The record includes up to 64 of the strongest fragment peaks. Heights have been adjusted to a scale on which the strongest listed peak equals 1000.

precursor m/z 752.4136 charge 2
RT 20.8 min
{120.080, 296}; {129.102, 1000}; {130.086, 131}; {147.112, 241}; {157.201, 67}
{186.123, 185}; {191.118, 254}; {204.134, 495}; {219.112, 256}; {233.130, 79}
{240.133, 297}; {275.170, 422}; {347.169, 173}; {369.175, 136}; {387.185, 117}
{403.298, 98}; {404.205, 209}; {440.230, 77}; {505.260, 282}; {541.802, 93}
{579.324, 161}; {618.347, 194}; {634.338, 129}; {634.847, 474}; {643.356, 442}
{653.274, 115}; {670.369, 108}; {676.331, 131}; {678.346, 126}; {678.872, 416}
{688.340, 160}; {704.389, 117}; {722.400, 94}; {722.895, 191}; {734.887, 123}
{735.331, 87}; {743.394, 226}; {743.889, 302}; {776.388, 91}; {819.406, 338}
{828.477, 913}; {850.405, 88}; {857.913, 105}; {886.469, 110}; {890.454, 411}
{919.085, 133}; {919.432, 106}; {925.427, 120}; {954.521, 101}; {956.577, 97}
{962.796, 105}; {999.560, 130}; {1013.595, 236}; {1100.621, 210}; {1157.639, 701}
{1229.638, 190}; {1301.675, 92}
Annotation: 129.102 [y1-H2O+], 828.477 [y8+], 1157.639 [y12+], 204.134 [y2+], 634.847 [y13-NH3++], 643.356 [y13++], 275.170 [y3+], 678.872 [y14++], 743.889 [p-NH3++], 120.080 [imm. F], 505.260 [y5+], 219.112 [b2+], 191.118 [a2+], 147.112 [y1+], 1013.595 [y10+], 743.394 [p-H2O++], 1100.621 [b11+], 404.205 [y4+], 618.347 [y6+], 1229.638 [b12+], 186.123 [y2-H2O+], 347.169 [b3+], 579.324 [y12++], 676.331 [b7+], 130.086 [y1-NH3+], 999.560 [b10+], 387.185 [y4-NH3+], 886.469 [b9+], 670.369 [y14-NH3++], 956.577 [y9+], 541.802 [b11-H2O++]
First choice: FAQGSGKPIITEAGK, 99%
Molecular formula: C67H110N18O21 | Calculated mass: 1502.8093 Da | Error: +2.2 ppm | Intensity explained: 72% | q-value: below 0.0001 | From protein: Calponin-homology (CH) domain-containing protein (aspm-1, O17666) | Residues whose order the peaks leave open: G4-S5, P8-I9

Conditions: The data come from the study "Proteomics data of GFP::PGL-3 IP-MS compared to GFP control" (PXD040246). Source species: Caenorhabditis elegans. The sample: material: embryos; treatment: heat stress (26 °C); extract: GFP-Trap immunoprecipitation. Protease used: trypsin. Instrument: Orbitrap Exploris 480; fragmentation: HCD.